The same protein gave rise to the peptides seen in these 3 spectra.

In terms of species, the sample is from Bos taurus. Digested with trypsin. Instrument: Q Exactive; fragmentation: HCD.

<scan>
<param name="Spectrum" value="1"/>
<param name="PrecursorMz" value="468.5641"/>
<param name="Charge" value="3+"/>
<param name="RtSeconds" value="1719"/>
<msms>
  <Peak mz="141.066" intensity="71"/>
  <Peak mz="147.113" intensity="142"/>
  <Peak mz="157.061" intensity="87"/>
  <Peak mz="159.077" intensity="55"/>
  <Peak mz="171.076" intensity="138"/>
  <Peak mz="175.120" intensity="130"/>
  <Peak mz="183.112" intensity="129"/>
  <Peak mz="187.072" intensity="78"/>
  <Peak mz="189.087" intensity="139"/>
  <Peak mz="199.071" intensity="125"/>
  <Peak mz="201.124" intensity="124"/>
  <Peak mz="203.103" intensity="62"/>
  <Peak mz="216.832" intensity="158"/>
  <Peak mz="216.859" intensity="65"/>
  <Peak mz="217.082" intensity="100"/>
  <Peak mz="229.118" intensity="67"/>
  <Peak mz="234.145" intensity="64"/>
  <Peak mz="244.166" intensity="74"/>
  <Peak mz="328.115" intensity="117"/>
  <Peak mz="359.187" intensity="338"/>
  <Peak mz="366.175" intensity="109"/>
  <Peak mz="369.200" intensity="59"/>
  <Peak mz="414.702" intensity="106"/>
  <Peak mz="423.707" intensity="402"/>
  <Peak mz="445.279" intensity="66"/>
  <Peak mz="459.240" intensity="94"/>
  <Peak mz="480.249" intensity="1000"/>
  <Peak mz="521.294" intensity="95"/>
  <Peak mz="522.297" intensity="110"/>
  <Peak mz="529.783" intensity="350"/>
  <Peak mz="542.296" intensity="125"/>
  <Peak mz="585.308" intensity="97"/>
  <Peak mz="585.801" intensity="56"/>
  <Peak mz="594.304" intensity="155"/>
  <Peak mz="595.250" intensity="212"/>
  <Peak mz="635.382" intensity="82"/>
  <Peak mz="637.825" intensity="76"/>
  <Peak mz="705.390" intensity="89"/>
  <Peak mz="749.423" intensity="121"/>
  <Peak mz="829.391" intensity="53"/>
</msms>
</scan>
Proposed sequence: ESEVLEGAERER
Probability: 99%
Fragment matches:
| m/z | ion |
|---|---|
| 175.120 | y1 |
| 359.187 | y6++ |
| 423.707 | y7++ |
| 480.249 | y8++ |
| 529.783 | y9++ |
| 594.304 | y10++ |
| 637.825 | y11++ |
| 217.082 | b2 |
| 829.391 | y7-NH3 |
| 414.702 | y7-H2O++ |
| 585.308 | y10-H2O++ |
| 199.071 | b2-H2O |
| 328.115 | b3-H2O |
| 189.087 | a2 |
| 159.077 | int(EG-CO) |
| 187.072 | int(EG) |
| 201.124 | int(EV-CO) |
| 229.118 | int(EV) |

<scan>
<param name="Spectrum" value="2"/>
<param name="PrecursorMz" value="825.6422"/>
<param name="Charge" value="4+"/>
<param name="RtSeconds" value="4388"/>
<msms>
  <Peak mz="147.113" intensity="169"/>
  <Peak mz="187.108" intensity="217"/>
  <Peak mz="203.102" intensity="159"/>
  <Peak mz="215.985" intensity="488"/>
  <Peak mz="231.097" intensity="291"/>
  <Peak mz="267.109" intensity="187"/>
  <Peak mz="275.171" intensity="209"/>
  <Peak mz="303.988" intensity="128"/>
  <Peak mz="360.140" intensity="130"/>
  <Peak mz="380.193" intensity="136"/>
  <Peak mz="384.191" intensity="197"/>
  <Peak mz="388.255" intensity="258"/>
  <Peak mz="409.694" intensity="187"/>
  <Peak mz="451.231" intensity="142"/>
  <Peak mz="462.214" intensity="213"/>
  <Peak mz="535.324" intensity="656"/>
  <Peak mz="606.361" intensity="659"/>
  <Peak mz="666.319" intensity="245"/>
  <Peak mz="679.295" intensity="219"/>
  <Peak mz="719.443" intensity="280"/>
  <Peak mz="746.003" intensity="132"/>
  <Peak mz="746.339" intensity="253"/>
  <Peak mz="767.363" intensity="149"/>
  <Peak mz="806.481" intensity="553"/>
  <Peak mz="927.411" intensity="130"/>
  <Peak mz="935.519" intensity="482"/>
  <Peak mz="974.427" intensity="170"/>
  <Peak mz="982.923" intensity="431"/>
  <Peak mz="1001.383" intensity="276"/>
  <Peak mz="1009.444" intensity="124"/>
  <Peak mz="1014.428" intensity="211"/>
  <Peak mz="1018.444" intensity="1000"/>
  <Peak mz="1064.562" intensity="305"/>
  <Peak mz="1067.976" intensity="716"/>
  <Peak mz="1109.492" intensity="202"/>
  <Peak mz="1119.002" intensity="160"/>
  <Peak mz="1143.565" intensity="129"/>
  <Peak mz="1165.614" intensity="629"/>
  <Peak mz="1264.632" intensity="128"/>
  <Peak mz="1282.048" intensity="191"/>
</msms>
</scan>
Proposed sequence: HEIASQTC[Carbamidomethyl]SPDVSHEGTQAVTEESIAFLQK
Probability: 99%
Fragment matches:
| m/z | ion |
|---|---|
| 147.113 | y1 |
| 275.171 | y2 |
| 388.255 | y3 |
| 535.324 | y4 |
| 606.361 | y5 |
| 719.443 | y6 |
| 806.481 | y7 |
| 935.519 | y8 |
| 1064.562 | y9 |
| 1165.614 | y10 |
| 1143.565 | y21++ |
| 267.109 | b2 |
| 380.193 | b3 |
| 451.231 | b4 |
| 666.319 | b6 |
| 767.363 | b7 |
| 384.191 | b7++ |
| 1014.428 | b9 |
| 982.923 | b18++ |
| 1018.444 | b19++ |
| 679.295 | b19+++ |
| 1067.976 | b20++ |
| 746.003 | b21+++ |
| 1009.444 | b19-H2O++ |
| 1109.492 | b21-H2O++ |
| 1282.048 | b24-H2O++ |
| 187.108 | int(VS) |
| 203.102 | int(TE-CO) |
| 231.097 | int(TE) |
| 360.140 | int(TEE) |
| 746.339 | b21+++ M+1 |

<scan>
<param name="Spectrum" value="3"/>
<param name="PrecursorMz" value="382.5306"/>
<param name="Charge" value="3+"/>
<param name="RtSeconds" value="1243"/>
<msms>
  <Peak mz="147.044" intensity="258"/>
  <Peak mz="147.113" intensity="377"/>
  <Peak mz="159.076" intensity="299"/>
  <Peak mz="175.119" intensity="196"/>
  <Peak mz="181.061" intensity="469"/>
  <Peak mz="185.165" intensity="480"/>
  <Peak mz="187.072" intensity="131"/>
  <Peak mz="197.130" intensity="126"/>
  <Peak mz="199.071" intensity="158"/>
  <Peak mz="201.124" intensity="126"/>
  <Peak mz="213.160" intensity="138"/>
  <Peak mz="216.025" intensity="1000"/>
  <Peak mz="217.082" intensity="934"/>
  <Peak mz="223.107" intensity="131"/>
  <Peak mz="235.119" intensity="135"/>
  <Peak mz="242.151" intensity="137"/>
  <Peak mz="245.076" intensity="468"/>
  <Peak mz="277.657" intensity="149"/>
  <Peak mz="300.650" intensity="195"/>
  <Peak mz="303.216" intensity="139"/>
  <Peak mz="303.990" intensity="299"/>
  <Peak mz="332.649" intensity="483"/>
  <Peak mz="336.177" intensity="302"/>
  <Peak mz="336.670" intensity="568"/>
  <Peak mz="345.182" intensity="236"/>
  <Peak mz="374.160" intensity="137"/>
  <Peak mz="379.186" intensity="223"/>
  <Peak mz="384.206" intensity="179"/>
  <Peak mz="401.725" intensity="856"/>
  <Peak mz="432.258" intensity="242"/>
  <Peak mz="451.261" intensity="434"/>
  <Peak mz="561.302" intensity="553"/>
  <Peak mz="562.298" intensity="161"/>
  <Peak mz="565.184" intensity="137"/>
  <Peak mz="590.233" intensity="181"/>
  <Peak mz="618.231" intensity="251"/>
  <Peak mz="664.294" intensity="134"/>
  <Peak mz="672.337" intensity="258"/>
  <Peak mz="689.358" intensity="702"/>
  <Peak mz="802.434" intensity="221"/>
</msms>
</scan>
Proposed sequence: DEVLQEERK
Probability: 99%
Fragment matches:
| m/z | ion |
|---|---|
| 147.113 | y1 |
| 303.216 | y2 |
| 432.258 | y3 |
| 561.302 | y4 |
| 689.358 | y5 |
| 345.182 | y5++ |
| 802.434 | y6 |
| 401.725 | y6++ |
| 451.261 | y7++ |
| 245.076 | b2 |
| 672.337 | y5-NH3 |
| 336.177 | y5-H2O++ |
| 336.670 | y5-NH3++ |
| 217.082 | a2 |
| 185.165 | int(VL-CO) |
| 213.160 | int(VL) |
| 242.151 | int(LQ) |

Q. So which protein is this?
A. Golgin B1 (GOLGB1, A0AAA9SMB5).